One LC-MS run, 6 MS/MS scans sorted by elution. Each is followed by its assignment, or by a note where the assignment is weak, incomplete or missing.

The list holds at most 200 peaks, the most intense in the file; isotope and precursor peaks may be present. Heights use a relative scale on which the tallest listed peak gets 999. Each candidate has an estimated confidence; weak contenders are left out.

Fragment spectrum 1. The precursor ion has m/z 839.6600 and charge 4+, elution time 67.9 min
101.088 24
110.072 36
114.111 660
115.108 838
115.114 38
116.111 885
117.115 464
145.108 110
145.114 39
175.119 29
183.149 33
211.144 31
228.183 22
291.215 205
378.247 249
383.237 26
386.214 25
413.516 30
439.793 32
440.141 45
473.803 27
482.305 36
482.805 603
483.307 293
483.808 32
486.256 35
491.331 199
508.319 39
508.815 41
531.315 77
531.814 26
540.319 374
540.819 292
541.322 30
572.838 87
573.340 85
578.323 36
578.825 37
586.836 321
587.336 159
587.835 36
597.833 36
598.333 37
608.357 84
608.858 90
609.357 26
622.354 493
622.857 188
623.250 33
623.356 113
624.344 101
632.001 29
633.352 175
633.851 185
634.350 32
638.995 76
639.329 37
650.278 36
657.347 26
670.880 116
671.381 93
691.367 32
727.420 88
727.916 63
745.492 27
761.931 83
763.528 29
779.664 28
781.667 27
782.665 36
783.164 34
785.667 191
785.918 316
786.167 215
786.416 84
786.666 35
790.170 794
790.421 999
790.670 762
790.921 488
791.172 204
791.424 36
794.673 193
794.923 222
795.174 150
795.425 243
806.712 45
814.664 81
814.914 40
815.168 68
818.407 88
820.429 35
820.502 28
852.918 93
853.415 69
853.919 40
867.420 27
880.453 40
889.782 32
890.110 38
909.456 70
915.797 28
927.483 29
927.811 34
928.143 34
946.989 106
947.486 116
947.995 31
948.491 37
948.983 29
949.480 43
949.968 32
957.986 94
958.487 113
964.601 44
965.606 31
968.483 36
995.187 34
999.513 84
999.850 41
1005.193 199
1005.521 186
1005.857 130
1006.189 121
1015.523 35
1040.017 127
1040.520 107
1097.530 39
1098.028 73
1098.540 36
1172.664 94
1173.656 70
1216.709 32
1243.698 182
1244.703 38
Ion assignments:
m/z 114.111: tag reporter
m/z 115.108: tag reporter
m/z 115.114: tag reporter
m/z 116.111: tag reporter
m/z 117.115: tag reporter
m/z 145.108: tag ion
m/z 291.215: y1
m/z 378.247: y2
m/z 473.803: y6-H2O++
m/z 482.805: y6++
m/z 483.307: y6++ 13C
m/z 483.808: y6++ 13C2
m/z 491.331: y3
m/z 531.315: y7-H2O++
m/z 531.814: y7-H2O++ 13C
m/z 540.319: y7++
m/z 540.819: y7++ 13C
m/z 541.322: y7++ 13C2
m/z 578.323: b8-NH3++
m/z 578.825: b8-NH3++ 13C
m/z 586.836: b8++
m/z 587.336: b8++ 13C
m/z 587.835: b8++ 13C2
m/z 597.833: y8++
m/z 598.333: y8++ 13C
m/z 622.354: b9++
m/z 622.857: b9++ 13C
m/z 623.356: b9++ 13C2
m/z 624.344: y9-H2O++
m/z 633.352: y9++
m/z 633.851: y9++ 13C
m/z 634.350: y9++ 13C2
m/z 670.880: b10++
m/z 671.381: b10++ 13C
m/z 727.420: b11++
m/z 727.916: b11++ 13C
m/z 745.492: b4
m/z 761.931: b12-H3PO4++
m/z 763.528: y4
m/z 814.664: precursor-H3PO4++++
m/z 814.914: precursor-H3PO4++++ 13C
m/z 815.168: precursor-H3PO4++++ 13C2
m/z 818.407: y13-H3PO4++
m/z 964.601: y6
m/z 965.606: y6 13C
m/z 1172.664: b8
m/z 1243.698: b9
m/z 1244.703: b9 13C
Candidate peptides:
1) [+144.1021]-K[+144.1021]TARPNSEAPLS[+79.9663]GS[+79.9663]EDADDSNK[+144.1021]LSK[+144.1021] at M+2: 95%
Share of listed intensity explained: 49%; Protein: Eukaryotic translation initiation factor 5B (Eif5b, Q05D44); Observed mass: 3354.611 Da (M+2 peak)

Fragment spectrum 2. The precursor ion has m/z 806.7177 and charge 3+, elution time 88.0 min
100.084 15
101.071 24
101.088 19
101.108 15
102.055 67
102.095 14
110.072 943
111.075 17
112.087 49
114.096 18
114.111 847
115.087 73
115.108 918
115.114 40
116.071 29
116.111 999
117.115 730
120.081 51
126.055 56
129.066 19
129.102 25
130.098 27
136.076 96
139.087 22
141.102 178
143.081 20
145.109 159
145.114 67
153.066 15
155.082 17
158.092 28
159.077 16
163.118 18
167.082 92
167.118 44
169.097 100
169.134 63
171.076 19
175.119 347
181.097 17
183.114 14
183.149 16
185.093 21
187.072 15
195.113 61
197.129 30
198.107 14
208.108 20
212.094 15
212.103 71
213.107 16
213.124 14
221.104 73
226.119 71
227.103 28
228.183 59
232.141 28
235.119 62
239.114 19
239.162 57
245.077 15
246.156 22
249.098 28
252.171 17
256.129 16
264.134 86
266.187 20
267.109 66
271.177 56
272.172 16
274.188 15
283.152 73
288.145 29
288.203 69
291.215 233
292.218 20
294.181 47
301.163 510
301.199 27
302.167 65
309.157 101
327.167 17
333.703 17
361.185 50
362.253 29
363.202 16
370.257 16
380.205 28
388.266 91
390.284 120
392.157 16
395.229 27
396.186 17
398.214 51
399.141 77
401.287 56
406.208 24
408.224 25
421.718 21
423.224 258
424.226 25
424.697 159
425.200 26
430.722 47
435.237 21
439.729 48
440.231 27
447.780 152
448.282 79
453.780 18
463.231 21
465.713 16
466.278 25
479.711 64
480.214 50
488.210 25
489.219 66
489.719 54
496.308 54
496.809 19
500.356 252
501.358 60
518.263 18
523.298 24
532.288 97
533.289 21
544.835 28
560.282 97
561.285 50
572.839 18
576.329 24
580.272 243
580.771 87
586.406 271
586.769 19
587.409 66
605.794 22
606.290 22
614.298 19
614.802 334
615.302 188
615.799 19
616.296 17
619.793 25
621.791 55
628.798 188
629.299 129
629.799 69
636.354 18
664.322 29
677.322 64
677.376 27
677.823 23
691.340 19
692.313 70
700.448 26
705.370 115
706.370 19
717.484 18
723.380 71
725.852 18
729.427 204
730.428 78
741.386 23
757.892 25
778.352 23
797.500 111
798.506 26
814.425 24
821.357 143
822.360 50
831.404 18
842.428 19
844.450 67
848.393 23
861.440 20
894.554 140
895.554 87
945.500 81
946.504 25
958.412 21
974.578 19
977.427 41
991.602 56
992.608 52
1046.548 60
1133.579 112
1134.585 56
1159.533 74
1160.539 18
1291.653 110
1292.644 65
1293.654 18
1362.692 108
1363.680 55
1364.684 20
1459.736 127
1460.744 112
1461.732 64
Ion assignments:
m/z 102.055: E immonium
m/z 110.072: H immonium
m/z 111.075: H immonium 13C
m/z 112.087: R-NH3 immonium
m/z 114.111: tag reporter
m/z 115.108: tag reporter
m/z 115.114: tag reporter
m/z 116.111: tag reporter
m/z 117.115: tag reporter
m/z 145.109: tag ion
m/z 158.092: y1-NH3
m/z 175.119: y1
m/z 226.119: internal PAG
m/z 232.141: b1
m/z 271.177: y2-NH3
m/z 288.203: y2
m/z 294.181: internal PPV
m/z 301.163: b2-H3PO4
m/z 302.167: b2-H3PO4 13C
m/z 327.167: internal PAGT
m/z 398.214: b3-H3PO4
m/z 399.141: b2
m/z 401.287: y3
m/z 423.224: internal PPVE
m/z 424.226: internal PPVE 13C
m/z 430.722: b7-H3PO4++
m/z 463.231: internal PVEH
m/z 479.711: b7++
m/z 480.214: b7++ 13C
m/z 500.356: y4
m/z 501.358: y4 13C
m/z 560.282: internal PPVEH
m/z 561.285: internal PPVEH 13C
m/z 664.322: a5
m/z 692.313: b5
m/z 723.380: b6-H3PO4
m/z 729.427: y6
m/z 730.428: y6 13C
m/z 778.352: b14-H2O++
m/z 821.357: b6
m/z 822.360: b6 13C
m/z 844.450: y7
m/z 945.500: y8
m/z 946.504: y8 13C
m/z 958.412: b7
m/z 1046.548: y9
m/z 1133.579: y10
m/z 1134.585: y10 13C
m/z 1291.653: y12
m/z 1362.692: y13
m/z 1459.736: y14
m/z 1460.744: y14 13C
Candidate peptides:
1) [+144.1021]-SS[+79.9663]PPVEHPAGTSTTDNDVIIR at M+1: 98%
Share of listed intensity explained: 55%; Protein: Ankycorbin (Rai14, Q9EP71); Observed mass: 2417.131 Da (M+1 peak)

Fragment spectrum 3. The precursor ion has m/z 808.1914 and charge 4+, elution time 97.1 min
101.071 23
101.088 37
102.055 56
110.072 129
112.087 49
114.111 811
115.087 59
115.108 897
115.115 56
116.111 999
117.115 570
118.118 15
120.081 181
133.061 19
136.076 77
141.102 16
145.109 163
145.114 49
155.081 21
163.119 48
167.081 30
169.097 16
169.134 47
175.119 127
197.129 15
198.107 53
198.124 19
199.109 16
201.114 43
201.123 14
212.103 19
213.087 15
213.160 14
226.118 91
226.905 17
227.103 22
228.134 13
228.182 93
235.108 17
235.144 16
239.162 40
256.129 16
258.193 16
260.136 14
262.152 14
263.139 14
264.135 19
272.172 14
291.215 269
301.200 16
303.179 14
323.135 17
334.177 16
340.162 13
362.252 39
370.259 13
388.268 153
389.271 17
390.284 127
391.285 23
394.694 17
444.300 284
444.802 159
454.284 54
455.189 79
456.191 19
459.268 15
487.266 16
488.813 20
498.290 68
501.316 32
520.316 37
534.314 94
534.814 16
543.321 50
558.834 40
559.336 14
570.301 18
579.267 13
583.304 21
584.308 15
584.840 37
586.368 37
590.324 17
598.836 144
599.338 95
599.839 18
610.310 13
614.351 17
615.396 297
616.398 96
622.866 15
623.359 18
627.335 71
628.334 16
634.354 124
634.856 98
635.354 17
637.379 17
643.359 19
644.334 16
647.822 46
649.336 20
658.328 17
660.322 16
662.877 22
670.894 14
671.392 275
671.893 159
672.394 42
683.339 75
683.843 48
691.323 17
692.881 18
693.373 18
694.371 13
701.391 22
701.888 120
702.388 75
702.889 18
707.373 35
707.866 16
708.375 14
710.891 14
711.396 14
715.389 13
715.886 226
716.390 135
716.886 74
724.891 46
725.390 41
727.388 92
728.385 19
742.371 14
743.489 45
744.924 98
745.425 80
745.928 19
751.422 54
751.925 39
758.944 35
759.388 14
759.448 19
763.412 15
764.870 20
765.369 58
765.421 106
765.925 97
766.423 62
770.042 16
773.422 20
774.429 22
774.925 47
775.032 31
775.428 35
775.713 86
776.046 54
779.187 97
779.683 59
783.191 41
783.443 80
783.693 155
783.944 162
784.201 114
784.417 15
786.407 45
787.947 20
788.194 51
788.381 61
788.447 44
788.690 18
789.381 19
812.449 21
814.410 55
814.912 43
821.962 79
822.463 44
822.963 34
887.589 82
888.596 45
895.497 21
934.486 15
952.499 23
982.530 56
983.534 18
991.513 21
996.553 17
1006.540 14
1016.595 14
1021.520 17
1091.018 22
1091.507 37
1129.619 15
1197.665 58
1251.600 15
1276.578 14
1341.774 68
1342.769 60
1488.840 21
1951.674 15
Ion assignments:
m/z 101.071: Q immonium
m/z 102.055: E immonium
m/z 112.087: R-NH3 immonium
m/z 114.111: tag reporter
m/z 115.108: tag reporter
m/z 115.115: tag reporter
m/z 116.111: tag reporter
m/z 117.115: tag reporter
m/z 118.118: tag reporter 13C
m/z 120.081: F immonium
m/z 136.076: Y immonium
m/z 141.102: internal PA-CO
m/z 145.109: tag ion
m/z 169.097: internal PA
m/z 198.124: internal PQ-CO
m/z 199.109: internal EP-CO
m/z 213.160: internal VI
m/z 226.118: internal PQ
m/z 227.103: internal EP
m/z 228.134: internal QV
m/z 235.108: internal AY
m/z 235.144: internal YV-CO
m/z 263.139: internal YV
m/z 291.215: y1
m/z 334.177: internal AYV
m/z 340.162: internal PQN
m/z 370.259: internal K[+144.1021]P
m/z 390.284: y2
m/z 391.285: y2 13C
m/z 444.300: y5++
m/z 444.802: y5++ 13C
m/z 455.189: internal PQND
m/z 456.191: internal PQND 13C
m/z 498.290: b3-H3PO4
m/z 501.316: y3-NH3
m/z 534.314: b7-H3PO4++
m/z 534.814: b7-H3PO4++ 13C
m/z 558.834: y7++
m/z 559.336: y7++ 13C
m/z 583.304: b7++
m/z 598.836: b8-H3PO4++
m/z 599.338: b8-H3PO4++ 13C
m/z 599.839: b8-H3PO4++ 13C2
m/z 614.351: y8-NH3++
m/z 615.396: y4
m/z 616.398: y4 13C
m/z 622.866: y8++
m/z 627.335: b4-H3PO4
m/z 628.334: b4-H3PO4 13C
m/z 634.354: b9-H3PO4++
m/z 634.856: b9-H3PO4++ 13C
m/z 635.354: b9-H3PO4++ 13C2
m/z 647.822: b8++
m/z 662.877: y9-NH3++
m/z 671.392: y9++
m/z 671.893: y9++ 13C
m/z 672.394: y9++ 13C2
m/z 683.339: b9++
m/z 683.843: b9++ 13C
m/z 715.886: b10-H3PO4++
m/z 716.390: b10-H3PO4++ 13C
m/z 716.886: b10-H3PO4++ 13C2
m/z 727.388: internal PQNDK[+144.1021]
m/z 728.385: internal PQNDK[+144.1021] 13C
m/z 744.924: y10++
m/z 745.425: y10++ 13C
m/z 745.928: y10++ 13C2
m/z 764.870: b10++
m/z 765.369: b10++ 13C
m/z 765.421: b11-H3PO4++
m/z 765.925: b11-H3PO4++ 13C
m/z 766.423: b11-H3PO4++ 13C2
m/z 783.443: precursor-H3PO4++++
m/z 783.693: precursor-H3PO4++++ 13C
m/z 783.944: precursor-H3PO4++++ 13C2
m/z 784.201: precursor-H3PO4++++ 13C3
m/z 814.410: b11++
m/z 814.912: b11++ 13C
m/z 821.962: b12-H3PO4++
m/z 822.463: b12-H3PO4++ 13C
m/z 822.963: b12-H3PO4++ 13C2
m/z 887.589: y5
m/z 888.596: y5 13C
m/z 895.497: b13-H3PO4++
m/z 1341.774: y9
m/z 1342.769: y9 13C
m/z 1488.840: y10
Candidate peptides:
1) [+144.1021]-RQS[+79.9663]EPAK[+144.1021]EAYVIFPQNDK[+144.1021]PQVK[+144.1021] at M+1: 99%
Share of listed intensity explained: 72%; Protein: Pleckstrin homology domain-containing family G member 2 (Plekhg2, Q6KAU7); Observed mass: 3228.736 Da (M+1 peak)

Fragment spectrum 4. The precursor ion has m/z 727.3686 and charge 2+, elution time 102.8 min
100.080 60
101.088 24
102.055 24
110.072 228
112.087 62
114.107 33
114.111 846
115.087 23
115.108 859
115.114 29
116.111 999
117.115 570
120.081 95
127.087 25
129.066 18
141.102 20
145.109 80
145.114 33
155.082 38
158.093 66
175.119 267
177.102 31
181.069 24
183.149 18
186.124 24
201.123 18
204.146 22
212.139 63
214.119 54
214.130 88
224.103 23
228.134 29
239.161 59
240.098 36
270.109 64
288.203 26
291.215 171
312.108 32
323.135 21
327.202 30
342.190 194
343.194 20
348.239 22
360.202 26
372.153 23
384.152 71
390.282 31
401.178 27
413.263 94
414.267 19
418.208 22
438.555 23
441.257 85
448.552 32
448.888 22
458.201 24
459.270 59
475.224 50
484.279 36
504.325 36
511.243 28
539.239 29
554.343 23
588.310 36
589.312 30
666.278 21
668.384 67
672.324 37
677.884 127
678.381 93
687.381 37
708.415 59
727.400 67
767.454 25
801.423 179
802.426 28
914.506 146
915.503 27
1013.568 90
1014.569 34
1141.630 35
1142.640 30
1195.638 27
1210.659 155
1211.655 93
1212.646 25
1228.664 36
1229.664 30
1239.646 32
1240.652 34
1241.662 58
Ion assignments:
m/z 102.055: E immonium
m/z 112.087: R-NH3 immonium
m/z 114.107: tag reporter
m/z 114.111: tag reporter
m/z 115.108: tag reporter
m/z 115.114: tag reporter
m/z 116.111: tag reporter
m/z 117.115: tag reporter
m/z 145.109: tag ion
m/z 158.093: y1-NH3
m/z 175.119: y1
m/z 312.108: b1
m/z 327.202: internal VIN
m/z 342.190: b2-H3PO4
m/z 343.194: b2-H3PO4 13C
m/z 401.178: y3-NH3
m/z 418.208: y3
m/z 441.257: b3-H3PO4
m/z 458.201: y4-NH3
m/z 475.224: y4
m/z 511.243: a3
m/z 539.239: b3
m/z 554.343: b4-H3PO4
m/z 588.310: y5
m/z 589.312: y5 13C
m/z 668.384: b5-H3PO4
m/z 677.884: precursor-H3PO4++
m/z 678.381: precursor-H3PO4++ 13C
m/z 687.381: y6
m/z 767.454: b6-H3PO4
m/z 801.423: y7
m/z 802.426: y7 13C
m/z 914.506: y8
m/z 915.503: y8 13C
m/z 1013.568: y9
m/z 1014.569: y9 13C
m/z 1141.630: y10
m/z 1142.640: y10 13C
Candidate peptides:
1) [+144.1021]-S[+79.9663]QVINVIGNER at M+1: 99%
Share of listed intensity explained: 68%; Protein: Dedicator of cytokinesis protein 1 (Dock1, Q8BUR4); Observed mass: 1452.723 Da (M+1 peak)

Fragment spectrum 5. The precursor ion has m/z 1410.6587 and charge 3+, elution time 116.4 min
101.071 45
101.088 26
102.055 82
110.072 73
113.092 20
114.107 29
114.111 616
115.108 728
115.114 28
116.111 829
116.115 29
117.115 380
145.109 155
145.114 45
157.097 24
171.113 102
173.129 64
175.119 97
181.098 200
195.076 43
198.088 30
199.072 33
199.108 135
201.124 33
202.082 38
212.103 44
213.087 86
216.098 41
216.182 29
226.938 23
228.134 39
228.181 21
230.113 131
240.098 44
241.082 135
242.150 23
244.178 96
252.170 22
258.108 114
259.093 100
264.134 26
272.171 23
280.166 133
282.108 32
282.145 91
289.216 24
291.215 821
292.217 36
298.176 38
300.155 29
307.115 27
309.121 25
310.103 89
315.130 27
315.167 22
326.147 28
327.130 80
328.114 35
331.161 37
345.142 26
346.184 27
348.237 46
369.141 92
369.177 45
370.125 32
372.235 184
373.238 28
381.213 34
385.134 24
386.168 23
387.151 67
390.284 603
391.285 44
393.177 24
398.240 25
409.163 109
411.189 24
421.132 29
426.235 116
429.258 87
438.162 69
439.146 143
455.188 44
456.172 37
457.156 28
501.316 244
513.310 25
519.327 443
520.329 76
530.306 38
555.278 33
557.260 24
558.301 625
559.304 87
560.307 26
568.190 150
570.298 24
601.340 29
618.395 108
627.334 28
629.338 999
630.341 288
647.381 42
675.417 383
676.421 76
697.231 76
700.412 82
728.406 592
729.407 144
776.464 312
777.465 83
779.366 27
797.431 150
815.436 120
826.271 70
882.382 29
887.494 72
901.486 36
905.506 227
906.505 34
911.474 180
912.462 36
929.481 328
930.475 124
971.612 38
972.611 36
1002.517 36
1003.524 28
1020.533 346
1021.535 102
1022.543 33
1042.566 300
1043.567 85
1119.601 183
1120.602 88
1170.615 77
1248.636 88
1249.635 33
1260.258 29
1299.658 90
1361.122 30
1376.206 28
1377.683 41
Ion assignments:
m/z 101.071: Q immonium
m/z 102.055: E immonium
m/z 114.107: tag reporter
m/z 114.111: tag reporter
m/z 115.108: tag reporter
m/z 115.114: tag reporter
m/z 116.111: tag reporter
m/z 116.115: tag reporter
m/z 117.115: tag reporter
m/z 145.109: tag ion
m/z 157.097: internal GV
m/z 171.113: internal AV
m/z 173.129: internal TV-CO
m/z 181.098: internal PT-H2O
m/z 198.088: internal NT-H2O
m/z 199.108: internal PT
m/z 201.124: internal TV
m/z 202.082: internal SN
m/z 212.103: internal TQ-H2O
m/z 216.098: internal NT
m/z 216.182: a1
m/z 228.134: internal NI
m/z 230.113: internal TQ
m/z 240.098: internal QE-H2O
m/z 241.082: internal EE-H2O
m/z 242.150: internal IQ
m/z 244.178: b1
m/z 258.108: internal QE
m/z 259.093: internal EE
m/z 280.166: internal PTV-H2O
m/z 282.145: internal EAV-H2O
m/z 291.215: y1
m/z 292.217: y1 13C
m/z 298.176: internal PTV
m/z 300.155: internal EAV
m/z 315.130: internal QGE
m/z 315.167: internal SNI
m/z 327.130: internal ENT-H2O
m/z 345.142: internal ENT
m/z 369.141: internal QEE-H2O
m/z 372.235: b2
m/z 373.238: b2 13C
m/z 386.168: internal QGEA
m/z 387.151: internal QEE
m/z 390.284: y2
m/z 391.285: y2 13C
m/z 426.235: internal PTVQ
m/z 429.258: b3
m/z 501.316: y3-H2O
m/z 519.327: y3
m/z 520.329: y3 13C
m/z 530.306: a4
m/z 555.278: internal PTVQE
m/z 558.301: b4
m/z 559.304: b4 13C
m/z 560.307: b4 13C2
m/z 601.340: a5
m/z 618.395: y4
m/z 629.338: b5
m/z 630.341: b5 13C
m/z 675.417: y5
m/z 676.421: y5 13C
m/z 700.412: a6
m/z 728.406: b6
m/z 729.407: b6 13C
m/z 776.464: y6
m/z 777.465: y6 13C
m/z 797.431: b7-H2O
m/z 815.436: b7
m/z 887.494: y7-H2O
m/z 901.486: a8
m/z 905.506: y7
m/z 906.505: y7 13C
m/z 911.474: b8-H2O
m/z 912.462: b8-NH3
m/z 929.481: b8
m/z 1002.517: y8-H2O
m/z 1003.524: y8-H2O 13C
m/z 1020.533: y8
m/z 1021.535: y8 13C
m/z 1022.543: y8 13C2
m/z 1042.566: b9
m/z 1043.567: b9 13C
m/z 1119.601: y9
m/z 1120.602: y9 13C
m/z 1170.615: b10
m/z 1248.636: y10
m/z 1249.635: y10 13C
m/z 1299.658: b11
m/z 1377.683: y11
Candidate peptides:
1) [+144.1021]-VQGEAVSNIQENTQT[+79.9663]PTVQEESEEEEVDETGVEVK[+144.1021] at M+1: 50%
2) [+144.1021]-VQGEAVSNIQENTQTPTVQEES[+79.9663]EEEEVDETGVEVK[+144.1021] at M+1: 20%
3) [+144.1021]-VQGEAVSNIQENT[+79.9663]QTPTVQEESEEEEVDETGVEVK[+144.1021] at M+1: 15%
4) [+144.1021]-VQGEAVSNIQENTQTPT[+79.9663]VQEESEEEEVDETGVEVK[+144.1021] at M+1: 10%
Positional isomers that this scan does not fully resolve.
Protein: Nascent polypeptide-associated complex subunit alpha (Naca, Q60817); Observed mass: 4228.954 Da (M+1 peak)

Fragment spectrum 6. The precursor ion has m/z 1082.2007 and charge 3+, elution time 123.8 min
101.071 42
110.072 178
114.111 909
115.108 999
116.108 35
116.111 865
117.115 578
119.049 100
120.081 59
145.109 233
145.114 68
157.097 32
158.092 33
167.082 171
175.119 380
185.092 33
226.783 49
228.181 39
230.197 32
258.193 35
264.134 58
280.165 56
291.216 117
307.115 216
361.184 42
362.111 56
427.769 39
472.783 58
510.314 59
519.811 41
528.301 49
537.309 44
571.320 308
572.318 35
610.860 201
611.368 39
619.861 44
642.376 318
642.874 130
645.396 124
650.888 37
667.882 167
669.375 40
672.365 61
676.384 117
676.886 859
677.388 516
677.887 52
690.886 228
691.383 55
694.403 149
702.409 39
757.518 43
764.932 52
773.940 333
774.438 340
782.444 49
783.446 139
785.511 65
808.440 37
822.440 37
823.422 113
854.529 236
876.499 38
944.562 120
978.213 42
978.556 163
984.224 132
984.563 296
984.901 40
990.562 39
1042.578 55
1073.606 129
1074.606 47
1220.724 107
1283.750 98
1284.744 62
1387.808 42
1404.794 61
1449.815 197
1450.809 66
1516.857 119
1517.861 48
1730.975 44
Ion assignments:
m/z 114.111: tag reporter
m/z 115.108: tag reporter
m/z 116.108: tag reporter
m/z 116.111: tag reporter
m/z 117.115: tag reporter
m/z 145.109: tag ion
m/z 157.097: internal SP-CO
m/z 158.092: y1-NH3
m/z 167.082: internal SP-H2O
m/z 175.119: y1
m/z 185.092: internal SP
m/z 230.197: a1
m/z 258.193: b1
m/z 361.184: y3
m/z 362.111: internal PS[+79.9663]P
m/z 427.769: b6-H3PO4++
m/z 472.783: y7++
m/z 519.811: b8-H3PO4++
m/z 528.301: y8-H2O++
m/z 537.309: y8++
m/z 571.320: y5
m/z 572.318: y5 13C
m/z 642.376: y10++
m/z 642.874: y10++ 13C
m/z 672.365: y6
m/z 676.886: y11-H3PO4++
m/z 677.388: y11-H3PO4++ 13C
m/z 677.887: y11-H3PO4++ 13C2
m/z 757.518: a5
m/z 773.940: y13-H3PO4++
m/z 774.438: y13-H3PO4++ 13C
m/z 785.511: b5
m/z 854.529: b6-H3PO4
m/z 944.562: y7
m/z 1073.606: y8
m/z 1074.606: y8 13C
m/z 1283.750: y10
m/z 1284.744: y10 13C
m/z 1449.815: y12-H3PO4
m/z 1450.809: y12-H3PO4 13C
Candidate peptides:
1) [+144.1021]-LSPAK[+144.1021]S[+79.9663]PSLSPS[+79.9663]PPS[+79.9663]PIEK[+144.1021]TPLGER: 55%
2) [+144.1021]-LSPAK[+144.1021]S[+79.9663]PSLS[+79.9663]PSPPS[+79.9663]PIEK[+144.1021]TPLGER: 35%
Positional isomers that this scan does not fully resolve.
Protein: Microtubule-associated protein 1B (Map1b, P14873); Observed mass: 3243.580 Da

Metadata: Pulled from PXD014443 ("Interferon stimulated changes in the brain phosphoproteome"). Derived from Mus musculus. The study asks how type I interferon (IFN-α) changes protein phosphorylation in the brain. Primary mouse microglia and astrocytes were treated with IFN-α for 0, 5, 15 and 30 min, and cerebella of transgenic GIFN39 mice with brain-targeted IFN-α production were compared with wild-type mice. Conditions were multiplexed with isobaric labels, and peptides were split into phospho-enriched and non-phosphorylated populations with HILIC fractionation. The sample: material: primary astrocytes; extract: singly phosphorylated peptides; fraction: 2. Digestion protease: trypsin. MS used: Q Exactive.